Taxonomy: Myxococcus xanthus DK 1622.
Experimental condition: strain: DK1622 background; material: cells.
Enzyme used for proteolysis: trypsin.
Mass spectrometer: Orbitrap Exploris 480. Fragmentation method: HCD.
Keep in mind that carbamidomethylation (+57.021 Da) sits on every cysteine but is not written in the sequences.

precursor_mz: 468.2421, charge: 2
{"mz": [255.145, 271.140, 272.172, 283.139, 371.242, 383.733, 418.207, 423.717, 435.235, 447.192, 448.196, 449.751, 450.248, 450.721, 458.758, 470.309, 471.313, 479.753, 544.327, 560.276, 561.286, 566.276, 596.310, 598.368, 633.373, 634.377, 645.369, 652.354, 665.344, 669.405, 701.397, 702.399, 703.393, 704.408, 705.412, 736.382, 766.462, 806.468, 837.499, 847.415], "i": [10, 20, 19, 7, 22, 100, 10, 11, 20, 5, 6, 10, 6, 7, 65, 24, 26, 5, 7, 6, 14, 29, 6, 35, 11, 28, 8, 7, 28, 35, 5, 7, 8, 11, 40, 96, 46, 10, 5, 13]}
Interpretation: AQAVMPYR
P(correct): 95%
Also possible: nothing close
Modified residues: none
Molecular formula: C41H66N12O11S
Calculated monoisotopic mass: 934.4695 Da
Cleavages seen: 4 of 7
Protein match: Chaperone protein DnaK (MXAN_2747, Q1D8Q9)
Location: 87-94
Organism: Myxococcus xanthus
Observed mass: 934.470 Da
What each peak is: 271.140: b3 | 418.207: y3-NH3 | 435.235: y3 | 566.276: y4 | 665.344: y5 | 736.382: y6 | 847.415: y7-NH3
Another precursor seems to contribute: QTAYVVPR/2 at m/z 467.26, with 272.172: y2 | 371.242: y3 | 470.309: y4 | 633.373: y5 | 704.408: y6